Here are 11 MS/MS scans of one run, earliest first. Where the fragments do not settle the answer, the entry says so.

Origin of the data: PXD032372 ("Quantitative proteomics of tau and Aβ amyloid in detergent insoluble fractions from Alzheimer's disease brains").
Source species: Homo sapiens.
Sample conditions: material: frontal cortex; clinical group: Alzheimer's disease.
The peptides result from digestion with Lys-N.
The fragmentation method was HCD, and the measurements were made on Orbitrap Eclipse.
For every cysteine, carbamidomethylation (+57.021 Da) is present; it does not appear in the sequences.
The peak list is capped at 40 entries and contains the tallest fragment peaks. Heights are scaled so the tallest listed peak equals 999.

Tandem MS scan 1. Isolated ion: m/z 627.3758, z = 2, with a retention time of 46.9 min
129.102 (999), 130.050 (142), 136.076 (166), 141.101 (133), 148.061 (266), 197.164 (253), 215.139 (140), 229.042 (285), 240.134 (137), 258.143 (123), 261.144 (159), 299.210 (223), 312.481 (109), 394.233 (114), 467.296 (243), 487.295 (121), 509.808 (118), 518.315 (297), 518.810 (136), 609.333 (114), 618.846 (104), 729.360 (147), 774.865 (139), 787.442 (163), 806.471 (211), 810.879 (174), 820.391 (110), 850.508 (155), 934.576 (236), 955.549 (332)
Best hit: KGLPAPIEKTIS
Reliability: 0.90
Mass error: -1.6 ppm
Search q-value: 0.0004
Peak annotations:
ion	m/z
y7²⁺	394.23
y9	955.55
b3	299.21
b5	467.30
b8	806.47
b9	934.58
b10²⁺	518.32
b10-NH3²⁺	509.81

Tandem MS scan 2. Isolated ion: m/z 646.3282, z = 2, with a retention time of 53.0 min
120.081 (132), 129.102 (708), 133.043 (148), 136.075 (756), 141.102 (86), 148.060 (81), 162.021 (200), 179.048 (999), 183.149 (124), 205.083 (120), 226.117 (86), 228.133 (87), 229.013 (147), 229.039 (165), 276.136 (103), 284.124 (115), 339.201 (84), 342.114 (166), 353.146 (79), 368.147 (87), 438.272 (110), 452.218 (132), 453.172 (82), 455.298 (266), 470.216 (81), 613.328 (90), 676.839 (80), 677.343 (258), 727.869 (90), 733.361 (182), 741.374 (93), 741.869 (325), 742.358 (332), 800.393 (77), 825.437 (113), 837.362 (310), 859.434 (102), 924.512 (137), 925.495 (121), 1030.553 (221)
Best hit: KNLVPGESVYGE
Reliability: 0.90
Mass error: -2.9 ppm
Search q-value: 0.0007
Peak annotations:
ion	m/z
y1	148.06
y2	205.08
y3	368.15
y8	837.36
b4	455.30
b8	825.44
b9	924.51
b2-NH3	226.12
b3-NH3	339.20
b4-NH3	438.27
internal PGE	284.12
imm(Y)	136.08

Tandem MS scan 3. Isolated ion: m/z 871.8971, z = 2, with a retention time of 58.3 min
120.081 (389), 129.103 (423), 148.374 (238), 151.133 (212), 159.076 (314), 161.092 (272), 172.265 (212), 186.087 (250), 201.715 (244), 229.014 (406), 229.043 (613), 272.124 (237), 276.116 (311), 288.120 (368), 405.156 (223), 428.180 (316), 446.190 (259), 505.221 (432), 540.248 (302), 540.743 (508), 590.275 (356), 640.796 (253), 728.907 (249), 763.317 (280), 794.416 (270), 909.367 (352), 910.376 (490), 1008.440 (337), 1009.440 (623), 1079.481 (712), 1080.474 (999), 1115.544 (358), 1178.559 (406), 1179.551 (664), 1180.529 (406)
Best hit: KM(+15.99)DENEFVAVTSTNAA
Reliability: 0.90
Mass error: -1.9 ppm
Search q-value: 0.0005
Peak annotations:
ion	m/z
y2	161.09
b7	910.38
b8	1009.44
b8²⁺	505.22
b9	1080.47
b9²⁺	540.74
b10	1179.55
b10²⁺	590.28
b11²⁺	640.80
y5-NH3	446.19
b10-CH4SO	1115.54
imm(F)	120.08

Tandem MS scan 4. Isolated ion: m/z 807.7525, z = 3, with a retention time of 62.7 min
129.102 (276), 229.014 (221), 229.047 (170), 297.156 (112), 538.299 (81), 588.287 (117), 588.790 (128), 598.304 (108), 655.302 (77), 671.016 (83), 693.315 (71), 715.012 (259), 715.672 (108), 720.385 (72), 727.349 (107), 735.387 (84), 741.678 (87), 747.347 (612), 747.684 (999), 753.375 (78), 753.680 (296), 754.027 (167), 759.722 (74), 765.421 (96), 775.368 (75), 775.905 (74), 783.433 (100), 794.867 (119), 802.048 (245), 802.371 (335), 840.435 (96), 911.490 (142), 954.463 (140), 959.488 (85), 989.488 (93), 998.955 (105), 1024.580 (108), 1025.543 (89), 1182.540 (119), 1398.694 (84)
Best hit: KANLQIDQINTDLNLERSHAQ
Reliability: 0.90
Mass error: -2.1 ppm
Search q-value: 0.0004
Peak annotations:
ion	m/z
y5	598.30
y6	727.35
y7	840.44
y8	954.46
b7	783.43
b8	911.49
b9	1024.58
y17-NH3²⁺	989.49
b3-NH3	297.16
b5-NH3	538.30
b7-H2O	765.42
b18-NH3²⁺	1025.54

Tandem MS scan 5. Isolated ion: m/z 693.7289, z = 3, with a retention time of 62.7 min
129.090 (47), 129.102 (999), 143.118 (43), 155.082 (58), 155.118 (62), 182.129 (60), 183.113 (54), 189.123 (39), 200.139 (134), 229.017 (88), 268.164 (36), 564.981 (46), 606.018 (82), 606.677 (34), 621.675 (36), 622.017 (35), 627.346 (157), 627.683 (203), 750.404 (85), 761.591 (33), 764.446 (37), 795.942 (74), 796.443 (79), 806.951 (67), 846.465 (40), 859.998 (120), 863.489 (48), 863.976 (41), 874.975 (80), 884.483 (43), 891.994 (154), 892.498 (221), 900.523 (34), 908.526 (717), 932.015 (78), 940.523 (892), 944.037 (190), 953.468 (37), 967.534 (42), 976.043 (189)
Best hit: KAPGIIPRISVREPM(+15.99)QTGI
Reliability: 0.90
Mass error: -1.0 ppm
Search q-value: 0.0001
Peak annotations:
ion	m/z
y2	189.12
y13²⁺	750.40
y14²⁺	806.95
y15²⁺	863.49
y16²⁺	891.99
y17²⁺	940.52
y18²⁺	976.04
b2	200.14
y16-CH4SO²⁺	860.00
y17-CH4SO²⁺	908.53
y17-NH3²⁺	932.02
y18-CH4SO²⁺	944.04
y18-NH3²⁺	967.53
b2-H2O	182.13
b2-NH3	183.11
internal PGI	268.16
y16²⁺ iso1	892.50

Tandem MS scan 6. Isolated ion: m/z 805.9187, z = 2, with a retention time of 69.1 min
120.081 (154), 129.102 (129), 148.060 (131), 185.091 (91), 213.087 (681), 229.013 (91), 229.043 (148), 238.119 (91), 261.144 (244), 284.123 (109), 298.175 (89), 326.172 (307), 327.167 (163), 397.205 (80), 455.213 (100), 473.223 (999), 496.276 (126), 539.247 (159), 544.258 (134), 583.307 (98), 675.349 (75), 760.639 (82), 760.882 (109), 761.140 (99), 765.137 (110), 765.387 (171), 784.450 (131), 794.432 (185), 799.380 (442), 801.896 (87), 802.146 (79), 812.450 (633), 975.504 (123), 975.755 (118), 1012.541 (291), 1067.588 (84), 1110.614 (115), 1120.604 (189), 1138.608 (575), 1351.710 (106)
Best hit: KTSPVEGLPGTAPDLE
Reliability: 0.90
Mass error: +1.8 ppm
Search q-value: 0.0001
Peak annotations:
ion	m/z
y1	148.06
y2	261.14
y4	473.22
y5	544.26
y8	799.38
b8	812.45
b12	1138.61
y4-H2O	455.21
b4-NH3	397.21
b5-NH3	496.28
b8-H2O	794.43
b12-H2O	1120.60
a8	784.45
a12	1110.61
internal SP	185.09
internal PD	213.09
internal APD	284.12
internal PVE	326.17
internal PGTA	327.17
internal PGTAPD	539.25

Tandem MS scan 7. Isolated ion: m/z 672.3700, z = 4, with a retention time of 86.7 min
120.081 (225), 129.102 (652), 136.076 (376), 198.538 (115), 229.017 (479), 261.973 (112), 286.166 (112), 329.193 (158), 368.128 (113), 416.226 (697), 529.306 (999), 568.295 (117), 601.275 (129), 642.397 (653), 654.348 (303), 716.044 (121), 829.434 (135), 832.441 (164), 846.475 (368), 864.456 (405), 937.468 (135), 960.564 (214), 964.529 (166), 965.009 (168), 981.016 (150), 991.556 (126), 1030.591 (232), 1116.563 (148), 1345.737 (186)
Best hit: KILTFDQLALDSPKGCGTVLLSGPR
Reliability: 0.90
Mass error: -0.5 ppm
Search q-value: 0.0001
Peak annotations:
ion	m/z
y3	329.19
y4	416.23
y5	529.31
y6	642.40
y11	1116.56
y17²⁺	864.46
b7	846.48
b9	1030.59
b12	1345.74
b7-NH3	829.43
b18-NH3²⁺	965.01
internal PKGCGT	601.28
imm(F)	120.08

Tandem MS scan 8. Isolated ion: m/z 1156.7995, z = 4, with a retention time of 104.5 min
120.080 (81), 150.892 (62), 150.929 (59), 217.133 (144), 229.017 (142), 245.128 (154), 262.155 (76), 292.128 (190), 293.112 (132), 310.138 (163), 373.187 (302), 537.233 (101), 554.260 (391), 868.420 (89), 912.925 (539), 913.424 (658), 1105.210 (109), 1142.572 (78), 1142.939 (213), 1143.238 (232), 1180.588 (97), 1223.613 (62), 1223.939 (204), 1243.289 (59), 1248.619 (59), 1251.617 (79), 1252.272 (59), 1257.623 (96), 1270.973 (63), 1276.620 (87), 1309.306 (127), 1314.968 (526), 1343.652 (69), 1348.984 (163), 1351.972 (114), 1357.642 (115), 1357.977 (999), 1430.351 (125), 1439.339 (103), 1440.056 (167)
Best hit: KKGYFEDRRPSANCDPFSVTEALIRTCLLNETGDEPFQY
Reliability: 0.60
Peak annotations:
ion	m/z
y2	310.14
y4	554.26
b7	868.42
b15²⁺	912.93
b29³⁺	1142.57
b30³⁺	1180.59
b31³⁺	1223.61
b35³⁺	1357.64
y2-H2O	292.13
y2-NH3	293.11
y4-NH3	537.23
internal PFQ	373.19
imm(F)	120.08
b15²⁺ iso1	913.42
b31³⁺ iso1	1223.94

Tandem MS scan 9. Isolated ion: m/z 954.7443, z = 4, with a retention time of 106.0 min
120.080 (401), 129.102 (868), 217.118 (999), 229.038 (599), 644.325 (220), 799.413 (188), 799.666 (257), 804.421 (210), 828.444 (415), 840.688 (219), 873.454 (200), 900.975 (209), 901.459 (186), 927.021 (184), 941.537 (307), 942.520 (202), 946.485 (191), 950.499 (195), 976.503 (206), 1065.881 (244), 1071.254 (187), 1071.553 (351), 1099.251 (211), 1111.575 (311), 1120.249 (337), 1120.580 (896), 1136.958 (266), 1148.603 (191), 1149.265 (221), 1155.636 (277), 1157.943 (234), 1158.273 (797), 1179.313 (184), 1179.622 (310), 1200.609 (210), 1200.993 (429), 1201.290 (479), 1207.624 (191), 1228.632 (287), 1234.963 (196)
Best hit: KSLADELALVDVLEDKLKGEM(+15.99)M(+15.99)DLQHGSLFLQTP
Reliability: 0.60
Peak annotations:
ion	m/z
y2	217.12
b6	644.33
b8	828.44
b9	941.54
b11	1155.64
b17²⁺	927.02
b30³⁺	1120.25
b31³⁺	1157.94
b32³⁺	1200.61
b21-H2O²⁺	1148.60
precursor-NH3⁴⁺	950.50
imm(F)	120.08
b30³⁺ iso1	1120.58
b31³⁺ iso1	1158.27

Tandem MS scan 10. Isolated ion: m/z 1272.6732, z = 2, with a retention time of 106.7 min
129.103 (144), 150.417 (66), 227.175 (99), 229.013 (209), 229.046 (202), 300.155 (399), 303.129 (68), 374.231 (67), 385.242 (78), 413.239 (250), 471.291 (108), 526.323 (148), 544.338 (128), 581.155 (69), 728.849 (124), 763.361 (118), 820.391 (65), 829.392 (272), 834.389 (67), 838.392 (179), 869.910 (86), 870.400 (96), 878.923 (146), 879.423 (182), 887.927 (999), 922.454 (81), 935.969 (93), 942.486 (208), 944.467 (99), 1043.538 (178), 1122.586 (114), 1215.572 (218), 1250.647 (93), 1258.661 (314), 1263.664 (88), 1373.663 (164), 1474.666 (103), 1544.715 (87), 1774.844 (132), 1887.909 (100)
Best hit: KVATAQDDITGDGTTSNVLIIGELL
Reliability: 0.90
Mass error: -0.5 ppm
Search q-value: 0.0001
Peak annotations:
ion	m/z
y3	374.23
y5	544.34
b5	471.29
b8	829.39
b9	942.49
b10	1043.54
b12	1215.57
b14	1373.66
b17²⁺	838.39
b18	1774.84
b18²⁺	887.93
b19	1887.91
b19²⁺	944.47
y2-H2O	227.18
y4-H2O	413.24
y5-H2O	526.32
b15-H2O²⁺	728.85
b16-NH3	1544.72
b18-H2O²⁺	878.92
b18-NH3²⁺	879.42
b19-NH3²⁺	935.97
precursor-H2O²⁺	1263.66
internal IGE	300.16
internal TSN	303.13

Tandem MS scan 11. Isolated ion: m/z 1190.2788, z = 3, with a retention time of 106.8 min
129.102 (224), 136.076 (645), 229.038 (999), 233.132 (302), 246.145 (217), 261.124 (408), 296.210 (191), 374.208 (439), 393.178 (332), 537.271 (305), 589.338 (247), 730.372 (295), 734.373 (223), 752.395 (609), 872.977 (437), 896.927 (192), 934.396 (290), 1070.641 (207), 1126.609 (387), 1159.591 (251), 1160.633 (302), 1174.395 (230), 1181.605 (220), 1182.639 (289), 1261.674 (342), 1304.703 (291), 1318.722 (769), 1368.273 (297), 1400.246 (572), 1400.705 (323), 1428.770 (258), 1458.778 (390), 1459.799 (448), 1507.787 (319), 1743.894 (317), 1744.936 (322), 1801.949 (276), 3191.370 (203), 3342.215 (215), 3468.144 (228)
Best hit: KSPYLYPLYGLGELPQGFARLSAIYGGTYM(+15.99)LN
Reliability: 0.60
Peak annotations:
ion	m/z
y2	246.15
y3	393.18
y8	934.40
b5	589.34
b6	752.40
b10	1182.64
b23²⁺	1261.67
y26-NH3²⁺	1400.71
b6-H2O	734.37
b16-H2O	1801.95
internal PYL	374.21
internal PYLY	537.27
imm(Y)	136.08